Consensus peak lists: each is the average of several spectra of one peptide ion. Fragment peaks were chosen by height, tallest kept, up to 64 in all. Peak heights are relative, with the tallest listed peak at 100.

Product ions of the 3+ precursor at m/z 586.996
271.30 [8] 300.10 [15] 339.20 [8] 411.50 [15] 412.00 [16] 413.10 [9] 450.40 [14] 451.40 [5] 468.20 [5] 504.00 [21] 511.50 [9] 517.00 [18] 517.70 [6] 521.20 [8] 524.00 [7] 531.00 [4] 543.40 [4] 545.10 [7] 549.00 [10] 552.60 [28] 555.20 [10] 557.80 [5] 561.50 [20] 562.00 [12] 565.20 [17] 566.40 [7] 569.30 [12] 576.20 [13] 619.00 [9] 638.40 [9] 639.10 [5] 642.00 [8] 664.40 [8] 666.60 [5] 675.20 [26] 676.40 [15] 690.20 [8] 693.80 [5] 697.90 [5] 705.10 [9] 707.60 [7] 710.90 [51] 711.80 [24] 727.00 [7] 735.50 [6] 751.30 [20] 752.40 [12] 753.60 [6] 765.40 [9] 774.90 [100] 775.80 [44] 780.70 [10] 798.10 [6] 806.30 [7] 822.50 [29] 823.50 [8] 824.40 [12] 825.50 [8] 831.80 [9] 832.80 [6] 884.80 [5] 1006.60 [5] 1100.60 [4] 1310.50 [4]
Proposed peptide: PLKALDDAIASVDKFR (firm, 99%)
Molecular formula: C79H131N21O24
Calculated monoisotopic mass: 1757.9676 Da
Intensity explained: 51%
Bonds covered: 13 of 15
From protein: Flagellin (fliC, P04949)
Organism: Escherichia coli
Stretches of unproven order: K14-R16
Peaks accounted for:
m/z 774.90: y(14)++
m/z 710.90: y(13)++
m/z 822.50: y(7)
m/z 675.20: y(12)++
m/z 504.00: y(9)++
m/z 751.30: y(6)
m/z 561.50: y(10)++
m/z 517.00: y(14)+++
m/z 565.20: y(4)
m/z 450.40: y(3)
m/z 752.40: y(6) M+1
m/z 824.40: b(8)
m/z 619.00: y(11)++
m/z 831.80: y(15)++
m/z 638.40: b(6)
m/z 823.50: y(7) M+1
m/z 339.20: b(3)
m/z 664.40: y(5)
m/z 806.30: b(8)-H2O
m/z 735.50: b(7)-H2O
m/z 1006.60: y(9)
m/z 468.20: y(8)++
m/z 451.40: y(3) M+1

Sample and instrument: Sample: Escherichia coli. Note that fragmentation was by CID. Low-resolution MS/MS; allow 0.5 m/z on fragment masses.